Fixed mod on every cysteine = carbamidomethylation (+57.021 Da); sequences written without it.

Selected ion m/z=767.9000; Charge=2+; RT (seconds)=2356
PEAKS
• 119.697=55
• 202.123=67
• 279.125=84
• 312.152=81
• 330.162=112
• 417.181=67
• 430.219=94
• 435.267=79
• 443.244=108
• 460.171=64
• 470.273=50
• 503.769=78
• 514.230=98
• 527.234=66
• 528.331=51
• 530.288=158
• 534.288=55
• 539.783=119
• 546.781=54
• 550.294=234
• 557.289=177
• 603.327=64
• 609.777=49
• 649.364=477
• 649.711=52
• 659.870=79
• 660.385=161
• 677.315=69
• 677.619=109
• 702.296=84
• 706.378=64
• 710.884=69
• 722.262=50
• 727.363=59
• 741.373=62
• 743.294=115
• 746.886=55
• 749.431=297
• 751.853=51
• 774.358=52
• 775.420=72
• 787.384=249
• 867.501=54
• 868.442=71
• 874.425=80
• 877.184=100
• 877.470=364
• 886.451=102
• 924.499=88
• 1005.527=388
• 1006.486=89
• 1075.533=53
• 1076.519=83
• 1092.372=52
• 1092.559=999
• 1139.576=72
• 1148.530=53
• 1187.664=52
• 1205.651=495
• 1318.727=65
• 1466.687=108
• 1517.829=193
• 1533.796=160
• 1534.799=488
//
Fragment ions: b3-18 = 312.152; b3 = 330.162; y3 = 435.267; b4 = 443.244; b5 = 530.288; y9^2 = 546.781; y4 = 550.294; y10^2 = 603.327; y5 = 649.364; y11^2 = 659.870; b7 = 787.384; b8-18 = 868.442; y7 = 877.470; b8 = 886.451; y8 = 1005.527; y9-17 = 1075.533; y9 = 1092.559; y10 = 1205.651; y11 = 1318.727; precursor = 1534.799
Proposed peptide: DTLLSQEVVDFIR
Assignment confidence: very strong
Modified residues: none; Elemental formula: C68H111N17O23; Precursor error: -12.0 ppm; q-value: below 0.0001; Protein: UBX domain-containing protein (PDIGIT_LOCUS9652, A0A9W4UIX9); Residues: 235-247; Protein's organism: Periconia digitata; Stretches of unproven order: D1-T2, F11-R13

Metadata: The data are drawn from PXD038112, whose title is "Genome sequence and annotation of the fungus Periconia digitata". Taxonomy: Periconia digitata. The sample: strain: Y3 (CNCM I-4278); material: mycelium. Protease: trypsin. Spectrometer: timsTOF Pro.